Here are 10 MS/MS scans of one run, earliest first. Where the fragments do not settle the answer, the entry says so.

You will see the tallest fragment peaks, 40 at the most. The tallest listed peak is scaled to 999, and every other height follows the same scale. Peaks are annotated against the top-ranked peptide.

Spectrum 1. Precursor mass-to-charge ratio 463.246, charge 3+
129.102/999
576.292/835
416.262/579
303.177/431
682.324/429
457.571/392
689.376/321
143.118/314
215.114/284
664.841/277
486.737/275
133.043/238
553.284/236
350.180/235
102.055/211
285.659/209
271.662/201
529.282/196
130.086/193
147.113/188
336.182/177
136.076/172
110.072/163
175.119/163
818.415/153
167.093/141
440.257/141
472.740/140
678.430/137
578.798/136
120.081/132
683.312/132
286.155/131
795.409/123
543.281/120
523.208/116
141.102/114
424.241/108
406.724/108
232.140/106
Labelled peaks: -
Candidates: not identified

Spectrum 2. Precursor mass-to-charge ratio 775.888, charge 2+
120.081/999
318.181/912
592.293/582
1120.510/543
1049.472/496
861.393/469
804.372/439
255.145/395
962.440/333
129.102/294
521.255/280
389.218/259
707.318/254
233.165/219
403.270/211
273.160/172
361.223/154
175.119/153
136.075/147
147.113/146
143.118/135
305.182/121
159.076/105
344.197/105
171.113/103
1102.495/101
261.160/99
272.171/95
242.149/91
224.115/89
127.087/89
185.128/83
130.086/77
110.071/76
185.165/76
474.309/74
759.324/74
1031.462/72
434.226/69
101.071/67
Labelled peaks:
y1 147.113
y3 305.182
y4 434.226
y5 521.255
y6 592.293
y7 707.318
y8 804.372
y9 861.393
y10 962.440
y11 1049.472
y12 1120.510
b2 171.113
b3 318.181
y1-H2O 129.102
y1-NH3 130.086
y11-H2O 1031.462
y12-H2O 1102.495
a2 143.118
internal-AS 159.076
internal-IA 185.128
internal-FI-CO 233.165
internal-FI 261.160
internal-GFIA 389.218
imm F 120.081
Candidates:
- LGFIASTGPN[Deamidated]ASESAK 99%

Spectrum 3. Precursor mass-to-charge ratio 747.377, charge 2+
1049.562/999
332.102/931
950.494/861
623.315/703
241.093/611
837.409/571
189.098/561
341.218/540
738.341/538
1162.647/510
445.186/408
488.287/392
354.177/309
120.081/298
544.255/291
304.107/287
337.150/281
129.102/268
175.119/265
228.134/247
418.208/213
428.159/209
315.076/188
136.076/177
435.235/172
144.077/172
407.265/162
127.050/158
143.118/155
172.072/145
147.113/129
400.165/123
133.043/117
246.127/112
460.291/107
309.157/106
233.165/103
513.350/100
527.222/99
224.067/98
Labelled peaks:
y1 175.119
y3 435.235
y5 623.315
y6 738.341
y7 837.409
y8 950.494
y9 1049.562
y10 1162.647
b1 172.072
b2 332.102
b3 445.186
b4 544.255
y3-NH3 418.208
b2-NH3 315.076
b3-NH3 428.159
a1 144.077
a2 304.107
imm C(cam) 133.043
imm Y 136.076
Candidates:
- [Carbamidomethyl]-NC[Carbamidomethyl]IVLVDSTPYR 80%
- none of these 20%

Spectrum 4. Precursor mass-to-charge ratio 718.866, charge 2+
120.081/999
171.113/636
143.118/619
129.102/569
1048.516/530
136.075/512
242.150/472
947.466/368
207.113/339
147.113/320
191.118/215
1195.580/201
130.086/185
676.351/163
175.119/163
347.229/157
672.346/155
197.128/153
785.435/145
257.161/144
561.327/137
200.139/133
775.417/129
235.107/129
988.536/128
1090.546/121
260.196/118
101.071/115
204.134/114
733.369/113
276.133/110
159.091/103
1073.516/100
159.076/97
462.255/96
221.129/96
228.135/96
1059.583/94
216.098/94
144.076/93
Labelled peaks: -
Candidates: unknown

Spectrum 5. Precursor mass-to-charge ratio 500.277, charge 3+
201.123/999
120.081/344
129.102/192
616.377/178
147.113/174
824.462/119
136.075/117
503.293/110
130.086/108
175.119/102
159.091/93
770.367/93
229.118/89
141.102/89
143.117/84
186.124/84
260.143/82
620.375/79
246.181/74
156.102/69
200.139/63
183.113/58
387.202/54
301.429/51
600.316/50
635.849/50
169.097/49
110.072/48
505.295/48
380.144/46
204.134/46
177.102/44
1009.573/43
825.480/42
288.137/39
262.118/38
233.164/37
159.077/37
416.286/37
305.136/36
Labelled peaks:
y1 175.119
y4 503.293
y5 616.377
b2 288.137
b3 387.202
b5 600.316
a2 260.143
imm W 159.091
Candidates:
- [Carbamyl]-MLVVNPWLTQVR 85%
- none of these 15%

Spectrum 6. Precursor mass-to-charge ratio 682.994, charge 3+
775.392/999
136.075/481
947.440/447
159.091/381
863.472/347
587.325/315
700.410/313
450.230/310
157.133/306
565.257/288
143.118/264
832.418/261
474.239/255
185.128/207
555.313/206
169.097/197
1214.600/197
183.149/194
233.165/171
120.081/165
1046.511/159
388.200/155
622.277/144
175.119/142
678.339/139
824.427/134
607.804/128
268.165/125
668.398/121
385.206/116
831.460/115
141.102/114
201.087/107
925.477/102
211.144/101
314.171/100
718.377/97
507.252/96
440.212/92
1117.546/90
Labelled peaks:
y1 175.119
y4 474.239
y5 587.325
y6 700.410
y7 863.472
a2 233.165
imm F 120.081
imm Y 136.075
imm W 159.091
Candidates:
- FIQYDDNTWYLINGQR at M+1 80%
- FIQYDDN[Deamidated]TWYLINGQR 5%
A deamidated peptide is hard to tell from a heavier isotope of the unmodified one.

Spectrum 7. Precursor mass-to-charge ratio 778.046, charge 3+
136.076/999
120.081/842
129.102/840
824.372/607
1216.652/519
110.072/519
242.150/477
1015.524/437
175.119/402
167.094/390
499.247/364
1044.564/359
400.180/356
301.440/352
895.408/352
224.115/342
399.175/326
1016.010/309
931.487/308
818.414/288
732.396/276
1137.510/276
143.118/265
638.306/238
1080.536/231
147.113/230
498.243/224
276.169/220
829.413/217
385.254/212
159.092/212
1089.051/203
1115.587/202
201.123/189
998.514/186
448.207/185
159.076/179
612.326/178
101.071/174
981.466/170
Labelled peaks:
y1 175.119
y5 638.306
y7 824.372
y8 895.408
y8++ 448.207
y10 1137.510
b8 981.466
b9 1080.536
a1 101.071
imm F 120.081
imm Y 136.076
Candidates:
- QQLDYGIYVINQAGEAMFNR at M+2 90%

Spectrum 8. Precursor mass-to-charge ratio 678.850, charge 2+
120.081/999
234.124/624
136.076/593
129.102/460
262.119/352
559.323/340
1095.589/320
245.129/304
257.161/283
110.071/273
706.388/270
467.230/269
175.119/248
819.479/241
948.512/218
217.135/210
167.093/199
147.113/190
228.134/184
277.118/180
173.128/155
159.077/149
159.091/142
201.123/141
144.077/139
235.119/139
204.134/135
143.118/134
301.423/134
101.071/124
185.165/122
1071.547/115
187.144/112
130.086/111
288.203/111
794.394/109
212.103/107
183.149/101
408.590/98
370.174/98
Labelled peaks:
y1 175.119
y5 559.323
y6 706.388
y7 819.479
y8 948.512
y9 1095.589
b2 262.119
y2-NH3 245.129
a2 234.124
internal-SL-CO 173.128
internal-SL 201.123
internal-FE 277.118
imm F 120.081
Candidates:
- [Carbamidomethyl]-GFFELFPSLSR 65%
- none of these 35%

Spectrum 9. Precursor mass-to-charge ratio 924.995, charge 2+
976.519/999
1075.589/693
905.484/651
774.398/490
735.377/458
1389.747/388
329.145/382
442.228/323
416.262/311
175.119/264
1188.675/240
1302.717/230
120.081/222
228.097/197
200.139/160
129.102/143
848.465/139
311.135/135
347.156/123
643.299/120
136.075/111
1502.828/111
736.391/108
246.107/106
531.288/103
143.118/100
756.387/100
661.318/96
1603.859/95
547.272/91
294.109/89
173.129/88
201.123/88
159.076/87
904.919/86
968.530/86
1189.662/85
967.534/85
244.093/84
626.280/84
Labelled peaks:
y1 175.119
y3 416.262
y4 531.288
y6 735.377
y7 848.465
y8 905.484
y9 976.519
y10 1075.589
y11 1188.675
y12 1302.717
y13 1389.747
y14 1502.828
b2 246.107
b3 347.156
b5 547.272
b6 661.318
b7 774.398
b2-H2O 228.097
b3-H2O 329.145
b4-H2O 442.228
b6-H2O 643.299
b7-H2O 756.387
internal-LS-CO 173.129
internal-LS 201.123
imm F 120.081
Candidates:
- [Carbamidomethyl]-STTLSNLVAGLGFDLQR 75%
- none of these 25%

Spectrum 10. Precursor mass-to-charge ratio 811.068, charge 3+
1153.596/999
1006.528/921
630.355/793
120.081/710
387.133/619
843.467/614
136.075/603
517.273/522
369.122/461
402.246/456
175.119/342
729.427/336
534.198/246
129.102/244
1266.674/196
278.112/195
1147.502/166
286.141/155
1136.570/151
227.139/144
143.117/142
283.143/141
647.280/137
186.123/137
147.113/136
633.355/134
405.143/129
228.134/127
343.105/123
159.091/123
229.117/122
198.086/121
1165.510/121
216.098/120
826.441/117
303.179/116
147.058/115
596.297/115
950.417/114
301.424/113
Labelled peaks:
y1 175.119
y2 303.179
y3 402.246
y4 517.273
y5 630.355
y6 729.427
y7 843.467
y8 1006.528
y9 1153.596
y10 1266.674
y14++ 826.441
b3 405.143
b8 950.417
b10 1165.510
y9-NH3 1136.570
b3-H2O 387.133
b4-H2O 534.198
b5-H2O 647.280
b10-H2O 1147.502
internal-NT-H2O 198.086
internal-NT 216.098
internal-LN 228.134
internal-LD 229.117
internal-YN 278.112
internal-LDG 286.141
imm F 120.081
imm Y 136.075
Candidates:
- [Carbamyl]-ETMFLDGLNTLFYNVLDVQR 30%
- none of these 70%

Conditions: The specimen is from Equus caballus. Embryo samples concentrated on 10K Amicon filters, short SDS-PAGE, in-gel reduction, alkylation, LysC and trypsin digestion; nano-LC on a 50 cm C18 EasySpray column coupled to a Q Exactive HF-X, data-dependent acquisition, MaxQuant analysis. Conditions of this sample: material: embryo (conceptus). Digestion of the proteins employed trypsin. Fragmentation: HCD.